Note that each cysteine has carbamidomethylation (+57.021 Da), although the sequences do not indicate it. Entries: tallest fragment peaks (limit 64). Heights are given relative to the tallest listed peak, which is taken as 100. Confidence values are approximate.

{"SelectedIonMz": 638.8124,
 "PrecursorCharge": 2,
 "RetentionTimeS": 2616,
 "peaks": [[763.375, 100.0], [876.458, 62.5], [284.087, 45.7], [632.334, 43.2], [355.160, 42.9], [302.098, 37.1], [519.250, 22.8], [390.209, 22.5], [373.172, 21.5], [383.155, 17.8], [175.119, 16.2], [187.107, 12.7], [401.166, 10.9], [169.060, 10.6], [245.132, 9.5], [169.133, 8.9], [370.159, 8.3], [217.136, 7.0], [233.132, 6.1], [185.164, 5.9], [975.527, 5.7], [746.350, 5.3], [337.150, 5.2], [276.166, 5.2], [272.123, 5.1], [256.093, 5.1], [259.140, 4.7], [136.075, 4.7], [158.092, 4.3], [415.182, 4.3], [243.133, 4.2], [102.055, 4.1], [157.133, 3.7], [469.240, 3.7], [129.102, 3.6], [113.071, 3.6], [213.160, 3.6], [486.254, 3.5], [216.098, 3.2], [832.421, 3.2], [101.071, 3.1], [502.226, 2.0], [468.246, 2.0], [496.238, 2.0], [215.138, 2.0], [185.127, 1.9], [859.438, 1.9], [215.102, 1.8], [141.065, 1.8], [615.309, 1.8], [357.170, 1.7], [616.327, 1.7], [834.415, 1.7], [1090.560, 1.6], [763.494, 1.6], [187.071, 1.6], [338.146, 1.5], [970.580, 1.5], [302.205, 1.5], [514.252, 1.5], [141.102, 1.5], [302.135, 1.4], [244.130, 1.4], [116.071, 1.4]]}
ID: EGDVIMLENTR - 99%
PTMs: none
Formula: C52H89N15O20S
Mass error: -2.1 ppm
Explained intensity: 80%
Bond coverage: 9 of 10
Protein: Phosphoglycerate kinase (PGK1, Q9M7P7)
Protein positions: 151-161
Taxon: Phaeodactylum tricornutum
Precursor neutral mass: 1275.610 Da
Residues the ladder does not order: E1-G2
What each peak is: 175.119 (y1 +R); 276.166 (y2 +T); 390.209 (y3 +N); 519.250 (y4 +E); 632.334 (y5 +L); 763.375 (y6 +M); 876.458 (y7 +I); 975.527 (y8 +V); 1090.560 (y9 +D); 187.071 (b2 +EG); 302.098 (b3 +D); 401.166 (b4 +V); 514.252 (b5 +I); 158.092 (y1-NH3); 259.140 (y2-NH3); 502.226 (y4-NH3); 615.309 (y5-NH3); 746.350 (y6-NH3); 859.438 (y7-NH3); 169.060 (b2-H2O); 284.087 (b3-H2O); 383.155 (b4-H2O); 496.238 (b5-H2O); 102.055 (a1); 373.172 (a4); 486.254 (a5); 185.164 (VI-CO internal); 187.107 (DV-CO internal); 213.160 (VI internal); 215.102 (DV internal); 215.138 (LE-CO internal); 216.098 (NT internal); 217.136 (IM-CO internal); 243.133 (LE internal); 245.132 (IM internal); 272.123 (GDV internal)

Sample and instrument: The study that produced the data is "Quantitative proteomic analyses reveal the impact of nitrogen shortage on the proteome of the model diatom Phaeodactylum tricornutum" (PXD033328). The sample derives from Phaeodactylum tricornutum. The study provides a reference proteome of the model diatom Phaeodactylum tricornutum under nitrogen shortage. Cells were grown for 7 days in triplicate flasks in nitrogen-rich (10N10P) or nitrate-free (00N10P) artificial seawater medium, and proteomes were compared by label-free quantitative proteomics. The sample: strain: Pt1 CCMP2561; material: cells; time: 7 days. Digestion: trypsin. Measured on Q Exactive HF (HCD).